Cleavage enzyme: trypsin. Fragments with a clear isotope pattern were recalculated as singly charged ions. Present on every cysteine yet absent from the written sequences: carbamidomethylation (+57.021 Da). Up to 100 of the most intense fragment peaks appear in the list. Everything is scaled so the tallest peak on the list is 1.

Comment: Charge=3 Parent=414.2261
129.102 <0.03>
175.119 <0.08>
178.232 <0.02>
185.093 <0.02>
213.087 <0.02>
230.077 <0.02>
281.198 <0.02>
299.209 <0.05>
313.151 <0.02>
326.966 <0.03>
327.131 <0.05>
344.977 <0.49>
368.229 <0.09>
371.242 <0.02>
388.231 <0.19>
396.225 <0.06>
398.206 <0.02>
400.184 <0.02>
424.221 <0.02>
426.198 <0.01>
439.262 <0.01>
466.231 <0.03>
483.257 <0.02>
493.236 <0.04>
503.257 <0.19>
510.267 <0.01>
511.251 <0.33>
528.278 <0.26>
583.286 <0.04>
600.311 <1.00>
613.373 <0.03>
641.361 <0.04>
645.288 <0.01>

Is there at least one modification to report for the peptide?
No, none.

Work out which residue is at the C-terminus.
R, that is, arginine.

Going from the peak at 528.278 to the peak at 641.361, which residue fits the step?
gap=113.083; residue=leucine or isoleucine (L/I); residue mass=113.084

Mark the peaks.
175.119 [y1] | 388.231 [y3] | 503.257 [y4] | 600.311 [y5] | 299.209 [b3] | 528.278 [b5] | 641.361 [b6] | 583.286 [y5-NH3] | 281.198 [b3-H2O] | 396.225 [b4-H2O] | 510.267 [b5-H2O] | 511.251 [b5-NH3] | 185.093 [internal-PD-CO] | 213.087 [internal-PD] | 230.077 [internal-DN] | 327.131 [internal-PDN] | 400.184 [internal-GIDN] | 426.198 [internal-PDNV]

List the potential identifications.
KGIDNIPDNVR (confidence 0.99)

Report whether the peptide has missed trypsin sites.
1 (after K1).

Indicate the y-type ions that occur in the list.
y1, y3, y4 and y5.

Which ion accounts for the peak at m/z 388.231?
m/z 388.231 is y3: the last 3 residues (NVR), charge 1+.

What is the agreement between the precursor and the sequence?
The mass error is -0.5 ppm, as the calculated m/z is 414.2263.